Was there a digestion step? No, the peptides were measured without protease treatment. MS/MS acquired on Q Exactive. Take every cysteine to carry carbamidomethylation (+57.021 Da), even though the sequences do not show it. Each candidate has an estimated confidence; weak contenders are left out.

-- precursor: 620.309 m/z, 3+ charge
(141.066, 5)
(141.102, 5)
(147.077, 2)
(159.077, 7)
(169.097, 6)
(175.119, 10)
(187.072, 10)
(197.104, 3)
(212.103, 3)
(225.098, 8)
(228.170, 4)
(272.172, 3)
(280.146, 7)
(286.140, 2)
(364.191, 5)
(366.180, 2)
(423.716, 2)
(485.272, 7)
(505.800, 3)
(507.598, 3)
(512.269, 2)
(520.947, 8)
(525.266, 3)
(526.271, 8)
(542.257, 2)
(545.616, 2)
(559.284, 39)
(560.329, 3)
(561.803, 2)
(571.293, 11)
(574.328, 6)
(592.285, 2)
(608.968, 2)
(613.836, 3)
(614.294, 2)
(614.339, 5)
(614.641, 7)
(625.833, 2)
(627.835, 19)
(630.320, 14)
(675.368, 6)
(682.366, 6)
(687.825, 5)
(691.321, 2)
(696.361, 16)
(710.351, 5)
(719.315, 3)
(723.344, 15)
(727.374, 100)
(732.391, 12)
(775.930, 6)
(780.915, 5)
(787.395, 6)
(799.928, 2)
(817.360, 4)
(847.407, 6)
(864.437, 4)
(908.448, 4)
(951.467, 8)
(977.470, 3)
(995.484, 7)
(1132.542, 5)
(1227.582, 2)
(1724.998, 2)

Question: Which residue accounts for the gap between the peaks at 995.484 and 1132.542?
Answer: Observed difference: 137.058. Matching residue: histidine (H). Residue mass: 137.059.

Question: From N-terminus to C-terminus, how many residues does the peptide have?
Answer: 17 residues long.

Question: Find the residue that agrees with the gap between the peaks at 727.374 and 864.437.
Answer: A residue mass of 137.059, that of histidine (H), matches the observed gap of 137.063.

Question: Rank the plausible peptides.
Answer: GEVKAFFESHPAPSAER
Estimated confidence: 99%

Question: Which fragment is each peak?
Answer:
internal PA-CO	141.102
a2	159.077
internal PA	169.097
y1	175.119
b2	187.072
internal SH-CO	197.104
internal SH	225.098
internal VK	228.170
y5^2	280.146
b3	286.140
y7^2	364.191
internal AFF	366.180
y8-H2O^2	423.716
b5	485.272
y14^3	525.266
y5-NH3	542.257
y5	559.284
y11^2	614.294
y6	630.320
y12^2	687.825
y7-NH3	710.351
y13^2	723.344
y7	727.374
y14^2	787.395
y8-NH3	847.407
y8	864.437
b8	908.448
y9	951.467
b9-H2O	977.470
b9	995.484
b10	1132.542
y11	1227.582